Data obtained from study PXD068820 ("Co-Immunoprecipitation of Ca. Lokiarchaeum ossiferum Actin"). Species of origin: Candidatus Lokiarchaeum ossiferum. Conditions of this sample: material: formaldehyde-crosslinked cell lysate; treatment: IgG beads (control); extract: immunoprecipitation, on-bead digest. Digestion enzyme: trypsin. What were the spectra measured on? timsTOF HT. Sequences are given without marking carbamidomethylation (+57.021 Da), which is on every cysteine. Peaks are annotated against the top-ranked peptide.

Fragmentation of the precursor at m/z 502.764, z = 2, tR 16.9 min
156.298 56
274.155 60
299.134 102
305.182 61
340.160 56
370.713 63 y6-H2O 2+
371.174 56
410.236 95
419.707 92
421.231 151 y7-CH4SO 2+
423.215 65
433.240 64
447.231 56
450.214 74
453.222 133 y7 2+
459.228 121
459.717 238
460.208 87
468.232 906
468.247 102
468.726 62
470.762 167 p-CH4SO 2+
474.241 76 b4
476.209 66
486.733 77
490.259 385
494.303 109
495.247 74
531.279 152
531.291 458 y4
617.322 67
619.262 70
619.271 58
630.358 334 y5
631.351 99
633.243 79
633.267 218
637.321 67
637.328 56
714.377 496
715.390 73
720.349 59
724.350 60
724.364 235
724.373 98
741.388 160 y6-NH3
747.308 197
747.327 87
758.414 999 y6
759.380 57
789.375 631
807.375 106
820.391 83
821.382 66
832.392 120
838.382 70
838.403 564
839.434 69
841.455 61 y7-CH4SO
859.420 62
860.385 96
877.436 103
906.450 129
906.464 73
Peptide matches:
  VM(+15.99)QVVEQR (prob. 95%)
Modifications: oxidation on M2
Molecular formula: C41H73N13O14S
Theoretical neutral mass: 1003.5121 Da
Bonds covered: 4 of 7
Protein: Tubulin-like protein CetZ (NEF87_000710, A0ABY6HLN7)
Position in protein: 112-119
Order not shown by the fragments: V5-R8